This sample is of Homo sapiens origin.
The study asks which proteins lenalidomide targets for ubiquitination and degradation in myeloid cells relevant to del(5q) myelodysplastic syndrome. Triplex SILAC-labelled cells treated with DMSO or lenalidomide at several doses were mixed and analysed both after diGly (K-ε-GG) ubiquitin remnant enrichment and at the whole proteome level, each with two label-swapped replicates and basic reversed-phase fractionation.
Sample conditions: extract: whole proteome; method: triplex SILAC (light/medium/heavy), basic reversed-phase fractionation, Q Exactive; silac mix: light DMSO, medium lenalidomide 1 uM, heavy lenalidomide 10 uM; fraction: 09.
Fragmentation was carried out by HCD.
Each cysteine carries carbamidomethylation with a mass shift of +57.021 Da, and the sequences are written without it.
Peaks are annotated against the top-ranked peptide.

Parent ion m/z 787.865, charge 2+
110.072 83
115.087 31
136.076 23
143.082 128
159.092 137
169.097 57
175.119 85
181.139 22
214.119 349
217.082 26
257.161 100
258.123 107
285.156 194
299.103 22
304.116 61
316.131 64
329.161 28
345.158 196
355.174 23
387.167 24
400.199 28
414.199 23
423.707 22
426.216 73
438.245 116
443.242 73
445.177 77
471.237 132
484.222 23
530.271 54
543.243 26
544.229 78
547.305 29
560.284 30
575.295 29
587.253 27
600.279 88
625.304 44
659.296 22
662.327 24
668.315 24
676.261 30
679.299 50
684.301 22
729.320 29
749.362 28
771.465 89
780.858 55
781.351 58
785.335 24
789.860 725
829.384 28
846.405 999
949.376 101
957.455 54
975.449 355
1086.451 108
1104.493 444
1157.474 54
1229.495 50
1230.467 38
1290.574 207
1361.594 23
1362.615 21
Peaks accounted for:
y1 175.119
y6 575.295
y7 662.327
y8 749.362
y9 846.405
y9²⁺ 423.707
y10 975.449
y11 1104.493
y12 1290.574
b2 143.082
b3 214.119
b4 285.156
b5 471.237
b6 600.279
b7 729.320
y9-NH3 829.384
a2 115.087
a4 257.161
a5 443.242
internal AW 258.123
internal WE 316.131
internal AAW 329.161
internal AWE 387.167
internal AAAW 400.199
Imm-W 159.092
Likeliest peptide: AAAAWEEPSSGNGTAR
P(correct): 99%
Lower-ranked matches: none found
Cleavages seen: 10 of 15 | Protein's organism: Homo sapiens | Neutral mass: 1573.715 Da | Stretches of unproven order: G11-A15